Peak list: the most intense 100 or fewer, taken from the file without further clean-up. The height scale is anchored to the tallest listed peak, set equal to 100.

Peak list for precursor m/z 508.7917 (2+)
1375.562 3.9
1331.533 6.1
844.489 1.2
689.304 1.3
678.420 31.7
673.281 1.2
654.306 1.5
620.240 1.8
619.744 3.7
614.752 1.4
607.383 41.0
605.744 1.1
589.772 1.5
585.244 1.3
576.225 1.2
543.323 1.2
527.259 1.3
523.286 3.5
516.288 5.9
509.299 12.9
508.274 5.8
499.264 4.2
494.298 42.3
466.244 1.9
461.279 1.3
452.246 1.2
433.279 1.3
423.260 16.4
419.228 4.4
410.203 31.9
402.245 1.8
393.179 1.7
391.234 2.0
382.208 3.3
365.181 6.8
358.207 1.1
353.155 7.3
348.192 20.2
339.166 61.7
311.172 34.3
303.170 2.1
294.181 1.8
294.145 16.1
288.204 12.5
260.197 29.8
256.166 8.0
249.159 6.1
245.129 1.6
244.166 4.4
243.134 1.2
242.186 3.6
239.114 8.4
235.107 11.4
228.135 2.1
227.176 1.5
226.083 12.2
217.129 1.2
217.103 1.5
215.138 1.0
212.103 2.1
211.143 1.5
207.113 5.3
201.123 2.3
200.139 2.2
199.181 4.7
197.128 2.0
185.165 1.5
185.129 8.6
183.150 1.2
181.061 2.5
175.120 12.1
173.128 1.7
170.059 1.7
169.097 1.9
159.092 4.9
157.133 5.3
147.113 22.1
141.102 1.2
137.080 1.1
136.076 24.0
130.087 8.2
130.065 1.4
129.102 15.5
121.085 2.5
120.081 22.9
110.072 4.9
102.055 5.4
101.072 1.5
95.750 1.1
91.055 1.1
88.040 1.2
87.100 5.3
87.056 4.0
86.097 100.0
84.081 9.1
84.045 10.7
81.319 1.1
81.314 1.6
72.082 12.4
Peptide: [Gln->pyro-Glu]-QNLALAYLK - 0.99
Modifications: cyclisation to pyroglutamate on the N-terminus
Intensity explained: 71%
Cleavages seen: 7 of 8
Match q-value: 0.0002
Protein: Alpha/beta hydrolase fold-3 domain-containing protein (SMACR_07301, A0A8S8ZMG3)
Position in protein: 59-67
Neutral mass: 1015.569 Da
Order not shown by the fragments: Q1-N2
Peaks accounted for: a1 = 84.05 | K-NH3 immonium = 84.08 | L/I immonium = 86.10 | N immonium = 87.06 | L/I immonium 13C = 87.10 | Q immonium = 101.07 | y1-H2O = 129.10 | y1-NH3 = 130.09 | Y immonium = 136.08 | Y immonium 13C = 137.08 | y1 = 147.11 | internal LA-CO = 157.13 | internal LA = 185.13 | internal NL-CO = 200.14 | internal AY-CO = 207.11 | b2 = 226.08 | internal NL = 228.14 | internal AY = 235.11 | y2-H2O = 242.19 | internal ALA = 256.17 | y2 = 260.20 | a3 = 311.17 | b3 = 339.17 | internal LAY = 348.19 | a4 = 382.21 | b4-NH3 = 393.18 | b4 = 410.20 | internal ALAY = 419.23 | y3 = 423.26 | internal LAYL = 461.28 | y4 = 494.30 | b5 = 523.29 | y5 = 607.38 | y6 = 678.42

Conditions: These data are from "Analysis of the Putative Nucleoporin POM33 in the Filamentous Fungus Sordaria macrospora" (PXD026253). Species: Sordaria macrospora. Experimental condition: material: mycelium; medium: biomalt maize medium (BMM), liquid; time: 3 days growth; extract: anti-TagRFP-T pulldown, in-gel tryptic digest. Proteins were proteolysed with trypsin. The instrument was Q Exactive HF. Processing: isotope clusters collapsed and converted to charge 1; other peaks left as measured.